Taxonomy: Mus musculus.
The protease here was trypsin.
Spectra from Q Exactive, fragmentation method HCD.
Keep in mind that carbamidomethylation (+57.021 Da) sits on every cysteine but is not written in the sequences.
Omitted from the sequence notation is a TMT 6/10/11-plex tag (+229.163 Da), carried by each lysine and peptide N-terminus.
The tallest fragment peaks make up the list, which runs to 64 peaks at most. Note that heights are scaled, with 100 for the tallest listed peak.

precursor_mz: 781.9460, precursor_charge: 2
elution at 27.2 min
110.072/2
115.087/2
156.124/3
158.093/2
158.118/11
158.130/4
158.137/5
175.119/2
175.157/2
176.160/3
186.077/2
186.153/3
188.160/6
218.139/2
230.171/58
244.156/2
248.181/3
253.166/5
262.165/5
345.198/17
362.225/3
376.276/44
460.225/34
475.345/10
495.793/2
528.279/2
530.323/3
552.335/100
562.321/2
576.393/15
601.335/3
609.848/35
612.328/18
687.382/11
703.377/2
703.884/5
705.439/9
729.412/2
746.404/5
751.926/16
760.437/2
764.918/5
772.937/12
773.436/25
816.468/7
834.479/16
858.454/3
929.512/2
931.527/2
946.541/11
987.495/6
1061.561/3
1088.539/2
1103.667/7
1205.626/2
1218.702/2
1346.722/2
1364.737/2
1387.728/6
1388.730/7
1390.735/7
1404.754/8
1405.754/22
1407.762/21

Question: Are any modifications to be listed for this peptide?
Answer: None to report.

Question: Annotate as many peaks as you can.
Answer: y(7)++ at 552.335, whole tag at 230.171, y(1) at 376.276, y(8)++ at 609.848, b(2) at 460.225, parent-NH3++ at 773.436, b(1) at 345.198, y(5) at 834.479, y(3) at 576.393, parent-H2O++ at 772.937, y(2) at 475.345, y(4) at 705.439, y(7) at 1103.667, y(5)-H2O at 816.468, b(6) at 987.495, b(5) at 858.454, y(8)-NH3++ at 601.335, y(8) at 1218.702, y(6)++ at 495.793, b(7) at 1088.539, internal LREE at 528.279, b(4) at 729.412

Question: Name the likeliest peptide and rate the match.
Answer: DDLREETVK (confidence 0.99)

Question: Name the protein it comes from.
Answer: Isoform 2 of Leucine-rich repeat flightless-interacting protein 1 (Lrrfip1, Q3UZ39-2), residues 413 to 421 (shared; other genes: 3).

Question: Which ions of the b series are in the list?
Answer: b1, b2, b4, b5, b6 and b7.

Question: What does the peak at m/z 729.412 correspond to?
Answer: mz=729.412; ion=b(4); description=the first 4 residues (DDLR), charge 1+